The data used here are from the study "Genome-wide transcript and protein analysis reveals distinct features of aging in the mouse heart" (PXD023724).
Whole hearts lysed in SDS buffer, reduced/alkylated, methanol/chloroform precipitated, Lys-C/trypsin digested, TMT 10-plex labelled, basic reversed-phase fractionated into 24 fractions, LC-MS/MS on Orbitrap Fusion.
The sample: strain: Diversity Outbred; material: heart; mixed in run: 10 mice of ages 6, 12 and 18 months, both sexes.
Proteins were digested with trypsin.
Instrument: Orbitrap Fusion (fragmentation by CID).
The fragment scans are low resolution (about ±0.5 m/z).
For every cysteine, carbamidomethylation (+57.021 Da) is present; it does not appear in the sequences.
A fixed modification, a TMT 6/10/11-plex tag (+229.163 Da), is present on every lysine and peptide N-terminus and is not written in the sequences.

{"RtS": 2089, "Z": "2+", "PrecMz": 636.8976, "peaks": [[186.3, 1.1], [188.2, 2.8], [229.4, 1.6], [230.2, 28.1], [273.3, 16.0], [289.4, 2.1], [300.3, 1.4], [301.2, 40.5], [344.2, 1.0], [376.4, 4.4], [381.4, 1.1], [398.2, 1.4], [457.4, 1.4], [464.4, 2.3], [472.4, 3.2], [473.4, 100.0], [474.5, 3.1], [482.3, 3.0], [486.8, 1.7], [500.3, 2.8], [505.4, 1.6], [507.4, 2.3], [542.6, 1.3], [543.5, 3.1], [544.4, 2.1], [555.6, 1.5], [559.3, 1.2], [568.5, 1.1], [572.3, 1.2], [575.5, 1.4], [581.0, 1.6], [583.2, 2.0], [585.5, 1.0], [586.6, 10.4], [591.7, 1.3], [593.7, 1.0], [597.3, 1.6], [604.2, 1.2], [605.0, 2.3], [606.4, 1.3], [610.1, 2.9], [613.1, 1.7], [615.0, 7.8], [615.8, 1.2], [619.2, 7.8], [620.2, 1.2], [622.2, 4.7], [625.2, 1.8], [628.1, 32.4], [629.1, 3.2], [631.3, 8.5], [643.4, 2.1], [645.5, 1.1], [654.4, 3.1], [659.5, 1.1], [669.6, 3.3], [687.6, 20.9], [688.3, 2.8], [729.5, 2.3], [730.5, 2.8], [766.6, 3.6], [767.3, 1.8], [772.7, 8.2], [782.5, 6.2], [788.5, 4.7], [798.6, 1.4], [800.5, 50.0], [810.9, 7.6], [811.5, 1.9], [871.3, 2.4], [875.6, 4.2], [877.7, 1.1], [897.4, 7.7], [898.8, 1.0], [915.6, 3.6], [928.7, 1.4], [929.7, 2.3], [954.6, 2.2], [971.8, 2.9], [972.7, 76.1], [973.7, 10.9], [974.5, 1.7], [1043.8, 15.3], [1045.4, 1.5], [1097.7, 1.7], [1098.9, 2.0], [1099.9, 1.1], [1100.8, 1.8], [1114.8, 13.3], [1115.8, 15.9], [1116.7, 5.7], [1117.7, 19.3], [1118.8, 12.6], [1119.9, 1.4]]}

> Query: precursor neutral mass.
1271.781 Da, the result of (m/z minus 1.00728) times 2.

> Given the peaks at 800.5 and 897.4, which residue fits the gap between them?
It works out to 96.9, which fits proline (P) (residue mass 97.1).

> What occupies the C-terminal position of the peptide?
Lysine (K).

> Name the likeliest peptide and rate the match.
APSTTIPK
Reliability: confident, 99%
Lower-ranked matches: none close

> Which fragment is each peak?
a1	273.3
b1	301.2
y1	376.4
y2	473.4
y2+i	474.5
y3 or b4	586.6
p-H2O^2	628.1
y4 or b5	687.6
a6	772.7
b6-H2O	782.5
y5	788.5
b6	800.5
y6	875.6
b7	897.4
y7-H2O	954.6
y7	972.7
y7+i	973.7

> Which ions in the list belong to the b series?
b1, b6 and b7.